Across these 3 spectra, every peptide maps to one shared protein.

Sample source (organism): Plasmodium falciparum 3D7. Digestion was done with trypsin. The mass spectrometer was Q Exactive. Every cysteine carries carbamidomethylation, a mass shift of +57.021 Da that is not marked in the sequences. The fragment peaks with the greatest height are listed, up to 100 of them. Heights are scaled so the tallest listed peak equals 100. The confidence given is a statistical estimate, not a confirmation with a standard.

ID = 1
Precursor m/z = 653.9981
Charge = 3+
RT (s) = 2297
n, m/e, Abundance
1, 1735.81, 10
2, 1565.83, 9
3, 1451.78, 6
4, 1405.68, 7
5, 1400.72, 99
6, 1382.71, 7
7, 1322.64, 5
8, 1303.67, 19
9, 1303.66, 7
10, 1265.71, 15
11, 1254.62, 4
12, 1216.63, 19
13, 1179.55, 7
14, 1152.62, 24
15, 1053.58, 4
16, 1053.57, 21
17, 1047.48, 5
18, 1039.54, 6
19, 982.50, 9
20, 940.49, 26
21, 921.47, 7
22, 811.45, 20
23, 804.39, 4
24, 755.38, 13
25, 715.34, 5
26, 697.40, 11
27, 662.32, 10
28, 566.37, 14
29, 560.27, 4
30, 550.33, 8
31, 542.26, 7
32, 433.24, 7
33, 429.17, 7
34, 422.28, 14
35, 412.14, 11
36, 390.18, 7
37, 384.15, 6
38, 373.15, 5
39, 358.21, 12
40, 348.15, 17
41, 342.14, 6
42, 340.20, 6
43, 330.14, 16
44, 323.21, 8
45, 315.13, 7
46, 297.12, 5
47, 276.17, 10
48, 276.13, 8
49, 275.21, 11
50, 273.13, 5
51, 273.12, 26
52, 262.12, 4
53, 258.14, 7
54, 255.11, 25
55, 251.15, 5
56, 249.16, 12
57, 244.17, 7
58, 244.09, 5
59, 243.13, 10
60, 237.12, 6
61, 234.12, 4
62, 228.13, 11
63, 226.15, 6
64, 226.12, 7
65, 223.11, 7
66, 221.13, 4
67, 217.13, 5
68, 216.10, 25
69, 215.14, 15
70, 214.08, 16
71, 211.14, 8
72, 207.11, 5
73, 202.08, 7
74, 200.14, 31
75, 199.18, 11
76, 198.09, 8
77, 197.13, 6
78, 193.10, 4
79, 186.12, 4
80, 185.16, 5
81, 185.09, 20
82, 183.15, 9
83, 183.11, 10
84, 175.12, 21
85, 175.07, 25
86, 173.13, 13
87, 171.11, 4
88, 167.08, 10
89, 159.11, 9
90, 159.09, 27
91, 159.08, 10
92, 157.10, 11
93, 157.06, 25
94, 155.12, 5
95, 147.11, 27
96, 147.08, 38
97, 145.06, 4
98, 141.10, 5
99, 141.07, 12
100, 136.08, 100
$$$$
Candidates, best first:
* SSGTNIPSYLENFQFKK | 99%
Annotated peaks: y1 = 147.11, y2 = 275.21, y3 = 422.28, y4 = 550.33, y5 = 697.40, y6 = 811.45, y7 = 940.49, y8 = 1053.57, y9 = 1216.63, y10 = 1303.67, y11 = 1400.72, b2 = 175.07, b6 = 560.27, y11-H2O = 1382.71, b2-H2O = 157.06, b3-H2O = 214.08, b4-H2O = 315.13, b5-H2O = 429.17, b6-H2O = 542.26, a2 = 147.08, int(GT-H2O) = 141.07, int(SG) = 145.06, int(PS-CO) = 157.10, int(GT) = 159.08, int(PS-H2O) = 167.08, int(IP-CO) = 183.15, int(PS) = 185.09, int(TN-H2O) = 198.09, int(NI-CO) = 200.14, int(IP) = 211.14, int(LE-CO) = 215.14, int(TN) = 216.10, int(NI) = 228.13, int(NF-CO) = 234.12, int(LE) = 243.13, int(EN) = 244.09, int(GTN-H2O) = 255.11, int(NF) = 262.12, int(GTN) = 273.12, int(FQ) = 276.13, int(FK) = 276.17, int(PSY-H2O) = 330.14, int(PSY) = 348.15, int(NFQ) = 390.18, imm. Y = 136.08

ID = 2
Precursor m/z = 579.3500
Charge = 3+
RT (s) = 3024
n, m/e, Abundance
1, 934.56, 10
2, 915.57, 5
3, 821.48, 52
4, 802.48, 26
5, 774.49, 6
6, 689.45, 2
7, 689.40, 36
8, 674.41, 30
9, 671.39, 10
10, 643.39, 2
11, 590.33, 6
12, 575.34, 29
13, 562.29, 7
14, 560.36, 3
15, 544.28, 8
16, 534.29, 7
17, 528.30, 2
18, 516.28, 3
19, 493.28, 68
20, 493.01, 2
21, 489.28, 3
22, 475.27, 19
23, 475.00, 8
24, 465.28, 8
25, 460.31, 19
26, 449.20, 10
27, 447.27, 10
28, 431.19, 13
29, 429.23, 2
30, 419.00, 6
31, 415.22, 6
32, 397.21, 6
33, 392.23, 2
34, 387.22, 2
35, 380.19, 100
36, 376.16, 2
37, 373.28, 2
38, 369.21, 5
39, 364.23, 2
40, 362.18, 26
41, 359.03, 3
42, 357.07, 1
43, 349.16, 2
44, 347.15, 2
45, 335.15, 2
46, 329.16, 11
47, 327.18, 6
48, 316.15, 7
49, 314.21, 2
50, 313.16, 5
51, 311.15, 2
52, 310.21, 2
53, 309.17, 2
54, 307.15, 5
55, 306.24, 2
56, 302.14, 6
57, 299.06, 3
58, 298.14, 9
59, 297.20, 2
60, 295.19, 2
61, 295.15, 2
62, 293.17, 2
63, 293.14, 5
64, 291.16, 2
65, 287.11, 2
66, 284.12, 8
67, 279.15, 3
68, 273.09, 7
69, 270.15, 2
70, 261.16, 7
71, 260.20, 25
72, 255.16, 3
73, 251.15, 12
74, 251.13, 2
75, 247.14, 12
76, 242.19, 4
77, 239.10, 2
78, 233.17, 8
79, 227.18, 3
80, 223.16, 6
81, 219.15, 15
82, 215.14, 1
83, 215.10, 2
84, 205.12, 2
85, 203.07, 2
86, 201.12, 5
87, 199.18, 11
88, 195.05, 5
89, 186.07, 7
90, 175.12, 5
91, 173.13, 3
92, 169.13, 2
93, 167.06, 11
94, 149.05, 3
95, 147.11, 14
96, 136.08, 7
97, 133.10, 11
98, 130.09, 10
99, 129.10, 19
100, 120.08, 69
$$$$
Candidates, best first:
* EIHIPVLIFVDSIIK | 99%
Annotated peaks: y1 = 147.11, y2 = 260.20, y3 = 373.28, y4 = 460.31, y5 = 575.34, y6 = 674.41, y7 = 821.48, y8 = 934.56, b3 = 380.19, b4 = 493.28, b4++ = 247.14, b5 = 590.33, b6 = 689.40, b7 = 802.48, b8 = 915.57, y1-H2O = 129.10, y1-NH3 = 130.09, y2-H2O = 242.19, b3-H2O = 362.18, b4-H2O = 475.27, b6-H2O = 671.39, a2 = 215.14, a4 = 465.28, a7 = 774.49, int(SI-CO) = 173.13, int(LI-CO) = 199.18, int(SI) = 201.12, int(DS) = 203.07, int(VD) = 215.10, int(IH-CO) = 223.16, int(LI) = 227.18, int(IF-CO) = 233.17, int(IH) = 251.15, int(IF) = 261.16, int(VDS-H2O) = 284.12, int(DSI-H2O) = 298.14, int(VDS) = 302.14, int(IPV) = 310.21, int(SII) = 314.21, int(DSI) = 316.15, int(IHI) = 364.23, int(VDSI) = 415.22, int(DSII) = 429.23, int(HIPV) = 447.27, int(FVDS) = 449.20, imm. F = 120.08

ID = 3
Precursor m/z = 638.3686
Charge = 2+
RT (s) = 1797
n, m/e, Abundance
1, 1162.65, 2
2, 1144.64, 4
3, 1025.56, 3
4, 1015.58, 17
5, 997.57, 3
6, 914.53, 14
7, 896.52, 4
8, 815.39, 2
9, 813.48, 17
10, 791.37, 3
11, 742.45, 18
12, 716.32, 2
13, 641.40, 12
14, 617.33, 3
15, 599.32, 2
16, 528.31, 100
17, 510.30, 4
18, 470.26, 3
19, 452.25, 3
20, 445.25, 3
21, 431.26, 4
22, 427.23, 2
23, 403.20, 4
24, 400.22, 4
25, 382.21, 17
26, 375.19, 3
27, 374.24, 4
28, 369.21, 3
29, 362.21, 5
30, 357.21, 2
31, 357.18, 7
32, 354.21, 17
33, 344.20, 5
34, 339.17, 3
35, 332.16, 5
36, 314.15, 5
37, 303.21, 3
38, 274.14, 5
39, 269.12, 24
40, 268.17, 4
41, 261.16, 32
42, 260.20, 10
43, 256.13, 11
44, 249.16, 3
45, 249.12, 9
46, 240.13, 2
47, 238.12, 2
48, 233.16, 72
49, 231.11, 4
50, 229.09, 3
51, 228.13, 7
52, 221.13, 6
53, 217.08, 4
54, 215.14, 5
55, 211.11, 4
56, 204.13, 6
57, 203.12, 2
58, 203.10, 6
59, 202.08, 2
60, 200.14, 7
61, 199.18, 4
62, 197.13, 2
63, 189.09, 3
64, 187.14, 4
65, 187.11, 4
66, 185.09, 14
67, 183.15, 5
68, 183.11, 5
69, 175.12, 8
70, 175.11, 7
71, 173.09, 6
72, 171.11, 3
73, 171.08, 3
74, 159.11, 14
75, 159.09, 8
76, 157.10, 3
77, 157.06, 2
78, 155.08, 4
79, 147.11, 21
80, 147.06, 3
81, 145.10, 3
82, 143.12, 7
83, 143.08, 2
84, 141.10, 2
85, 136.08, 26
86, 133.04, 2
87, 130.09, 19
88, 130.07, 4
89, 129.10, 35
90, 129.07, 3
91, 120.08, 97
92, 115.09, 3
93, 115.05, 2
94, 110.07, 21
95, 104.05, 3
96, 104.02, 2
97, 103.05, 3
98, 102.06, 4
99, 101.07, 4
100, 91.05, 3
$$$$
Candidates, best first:
* IFTTATLPGNIK | 99%
Annotated peaks: y1 = 147.11, y2 = 260.20, y3 = 374.24, y4 = 431.26, y5 = 528.31, y6 = 641.40, y7 = 742.45, y8 = 813.48, y9 = 914.53, y10 = 1015.58, y11 = 1162.65, b2 = 261.16, b3 = 362.21, y1-H2O = 129.10, y1-NH3 = 130.09, y3-NH3 = 357.21, y9-H2O = 896.52, y10-H2O = 997.57, y11-H2O = 1144.64, b3-H2O = 344.20, b4-H2O = 445.25, b6-H2O = 617.33, a2 = 233.16, int(TA-CO) = 145.10, int(PG) = 155.08, int(TA) = 173.09, int(TT-CO) = 175.11, int(TT-H2O) = 185.09, int(TL-CO) = 187.14, int(TL-H2O) = 197.13, int(NI-CO) = 200.14, int(TT) = 203.10, int(TL) = 215.14, int(FT-CO) = 221.13, int(NI) = 228.13, int(FT-H2O) = 231.11, int(FT) = 249.12, int(TTA-H2O) = 256.13, int(LPG) = 268.17, int(PGN) = 269.12, int(TTA) = 274.14, int(TLPG) = 369.21, int(TTAT) = 375.19, int(LPGN) = 382.21, imm. F = 120.08

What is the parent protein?
ATP-dependent RNA helicase (PF3D7_1021500, Q8IJI8).

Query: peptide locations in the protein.
IFTTATLPGNIK (418-429), EIHIPVLIFVDSIIK (480-494), SSGTNIPSYLENFQFKK (604-620).

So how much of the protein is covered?
They cover 6% of the protein, 44 of its 680 residues.